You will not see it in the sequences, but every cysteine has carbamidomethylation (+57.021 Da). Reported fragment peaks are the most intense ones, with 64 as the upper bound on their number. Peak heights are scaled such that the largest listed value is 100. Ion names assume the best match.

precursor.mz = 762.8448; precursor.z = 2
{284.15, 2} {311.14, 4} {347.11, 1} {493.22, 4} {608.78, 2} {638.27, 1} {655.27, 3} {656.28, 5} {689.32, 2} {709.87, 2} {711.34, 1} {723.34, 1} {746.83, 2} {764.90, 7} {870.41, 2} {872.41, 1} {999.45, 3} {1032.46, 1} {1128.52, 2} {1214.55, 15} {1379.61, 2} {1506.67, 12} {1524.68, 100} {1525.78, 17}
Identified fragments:
m/z 493.22: y3+ +WCK
m/z 656.28: y4+ +Y
m/z 870.41: y5+ +K(hib)
m/z 999.45: y6+ +E
m/z 1214.55: y8+ +SQ
m/z 689.32: y9++ +Y
m/z 311.14: b2+ +FY
m/z 655.27: b5+ +SQE
m/z 1032.46: b7+ +K(hib)Y
m/z 1524.68: p+
Plausible peptides:
* FYSQEK(hib)YWCK [probable]
Share of listed intensity explained: 72%
Cleavages seen: 6 of 9
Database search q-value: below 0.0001
From protein: Polymeric immunoglobulin receptor (Pigr, O70570)
Position in protein: 490-499
Organism: Mus musculus

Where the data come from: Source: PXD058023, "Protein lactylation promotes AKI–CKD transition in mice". This sample is of Mus musculus origin. The enzyme used for digestion was trypsin. These spectra were measured on timsTOF Pro. Note that fragments of known charge are reported as if singly charged.